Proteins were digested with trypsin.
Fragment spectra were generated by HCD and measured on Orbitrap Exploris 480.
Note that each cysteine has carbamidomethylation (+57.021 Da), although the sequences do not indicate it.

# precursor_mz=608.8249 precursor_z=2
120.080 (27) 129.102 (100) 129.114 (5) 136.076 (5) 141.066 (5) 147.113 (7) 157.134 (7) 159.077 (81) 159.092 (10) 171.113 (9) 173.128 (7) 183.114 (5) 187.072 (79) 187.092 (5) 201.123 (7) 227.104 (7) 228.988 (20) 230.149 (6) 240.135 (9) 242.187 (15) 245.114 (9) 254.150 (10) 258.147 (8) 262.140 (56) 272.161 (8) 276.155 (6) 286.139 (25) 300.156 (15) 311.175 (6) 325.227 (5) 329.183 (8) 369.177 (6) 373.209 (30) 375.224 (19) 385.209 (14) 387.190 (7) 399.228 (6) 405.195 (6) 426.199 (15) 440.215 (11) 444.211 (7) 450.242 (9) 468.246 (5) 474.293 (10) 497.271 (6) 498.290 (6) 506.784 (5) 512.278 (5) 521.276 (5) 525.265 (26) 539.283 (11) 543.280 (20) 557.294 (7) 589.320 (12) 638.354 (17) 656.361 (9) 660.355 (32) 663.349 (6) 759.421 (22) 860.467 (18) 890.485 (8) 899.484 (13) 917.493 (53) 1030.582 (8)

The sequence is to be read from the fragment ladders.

Converting the precursor at m/z 608.8249 (2+) to neutral mass gives 1215.635 Da.

y ladder, read from the C-terminal end, beginning with water plus a proton (19.018):
y2 262.140: +243.122 = a gap, perhaps D + K, or R + S
y3 375.224: +113.084 = L/I
y4 474.293: +99.069 = V
y5 589.320: +115.027 = D
y6 660.355: +71.035 = A
y7 759.421: +99.066 = V
y8 860.467: +101.046 = T
y9 917.493: +57.026 = G
y10 1030.582: +113.089 = L/I
What is left from the last y ion to MH+: 186.06 = a gap, perhaps W, or A + D, or E + G

The b series is read from the N-terminus and starts from a proton (1.007):
b(n) 187.072: +186.065 = a gap, perhaps W, or A + D, or E + G
b(n) 300.156: +113.084 = L/I
b(n) 557.294: +257.138 = a gap, perhaps E + K, or R + T

Result: (186.065 Da)LGTVADVL(243.122 Da), incomplete where a mass is shown. Mass does not tell L from I, so L stands for either.

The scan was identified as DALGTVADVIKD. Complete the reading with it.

The gap of 186.065 is DA, calculated 186.064.
The gap of 243.122 is KD, calculated 243.122.
Whole peptide: calculated 1215.635 Da, measured 1215.635.

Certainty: 99%
Annotated peaks:
y2 262.140
y3 375.224
y4 474.293
y5 589.320
y6 660.355
y7 759.421
y8 860.467
y9 917.493
y10 1030.582
b2 187.072
b3 300.156
b6 557.294
y2-17 245.114
y9-18 899.484
y9-18(2+) 450.242
y10-18(2+) 506.784
b5-18 440.215
b6-18 539.283
a2 159.077
a3 272.161
int. LG 171.113
int. TV-28 173.128
int. TV-18 183.114
int. TV 201.123
int. GTV-18 240.135
int. IK 242.187
int. GTV 258.147
int. VAD 286.139
int. GTVA 329.183
int. VADV 385.209
int. TVAD 387.190